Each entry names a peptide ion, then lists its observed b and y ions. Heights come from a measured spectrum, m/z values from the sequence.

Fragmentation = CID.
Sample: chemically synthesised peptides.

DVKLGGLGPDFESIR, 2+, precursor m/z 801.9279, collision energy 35
288.203 1 y2
342.208 1 b7^2
343.198 2 b3
370.719 1 b8^2
375.235 4 y3
419.245 1 b9^2
432.217 1 y7^2
456.282 13 b4
460.727 1 y8^2
504.278 2 y4
513.303 4 b5
517.269 1 y9^2
545.780 1 y10^2
550.293 1 b11^2
570.325 3 b6
574.291 1 y11^2
614.814 1 b12^2
630.833 2 y12^2
651.346 19 y5
658.330 6 b13^2
683.409 11 b7
694.880 40 y13^2
740.430 5 b8
744.414 100 y14^2
766.373 2 y6
837.483 1 b9
863.426 17 y7
920.447 43 y8
952.510 11 b10
1033.531 9 y9
1090.553 15 y10
1099.578 1 b11
1147.574 49 y11
1228.621 3 b12
1260.658 24 y12
1315.653 1 b13
1388.753 1 y13
1428.737 2 b14

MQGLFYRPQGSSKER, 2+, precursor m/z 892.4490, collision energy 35
260.106 6 b2
304.162 6 y2
317.128 32 b3
396.204 4 y7^2
430.212 16 b4
432.257 10 y3
444.730 4 y8^2
448.726 1 b7^2
519.289 15 y4
522.781 7 y9^2
561.282 1 b9^2
577.280 8 b5
604.313 14 y10^2
606.321 10 y5
633.308 3 b11^2
663.342 30 y6
677.847 12 y11^2
734.389 11 y12^2
740.344 10 b6
762.900 41 y13^2
791.401 12 y7
805.393 42 b14^2
826.929 6 y14^2
888.453 16 y8
896.445 24 b7
993.497 5 b8
1044.554 2 y9
1121.556 24 b9
1178.578 13 b10
1207.618 3 y10
1265.609 15 b11
1352.642 13 b12
1354.686 6 y11
1467.770 1 y12
1480.737 34 b13
1524.792 1 y13
1609.779 100 b14
1652.850 1 y14

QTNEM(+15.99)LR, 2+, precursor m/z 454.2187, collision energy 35
175.119 52 y1
230.114 13 b2
288.203 63 y2
339.666 38 y5^2
344.156 3 b3
390.189 8 y6^2
435.238 100 y3
473.199 3 b4
564.281 20 y4
620.234 2 b5
678.324 36 y5
733.319 9 b6
779.372 4 y6

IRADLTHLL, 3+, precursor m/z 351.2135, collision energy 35
132.102 12 y1
135.600 1 b2^2
171.118 1 b3^2
228.632 37 b4^2
242.150 8 y4^2
245.186 8 y2
270.192 16 b2
285.174 27 b5^2
298.692 22 y5^2
335.698 22 b6^2
341.230 4 b3
382.245 19 y3
391.724 12 y7^2
404.227 31 b7^2
456.257 60 b4
460.769 93 b8^2
469.775 49 y8^2
483.293 100 y4
569.341 12 b5
596.377 16 y5
670.388 1 b6
711.404 1 y6
782.441 1 y7
807.447 1 b7

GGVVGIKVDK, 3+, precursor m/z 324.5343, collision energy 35
115.050 7 b2
147.113 2 y1
181.108 1 y3^2
214.119 7 b3
245.155 1 y4^2
262.140 1 y2
301.697 1 y5^2
313.187 5 b4
330.208 10 y6^2
355.732 1 b8^2
361.208 2 y3
370.208 1 b5
379.742 59 y7^2
413.245 1 b9^2
429.276 100 y8^2
457.787 9 y9^2
483.293 1 b6
489.303 1 y4
602.387 1 y5
611.388 1 b7
659.409 2 y6
710.456 1 b8
758.477 1 y7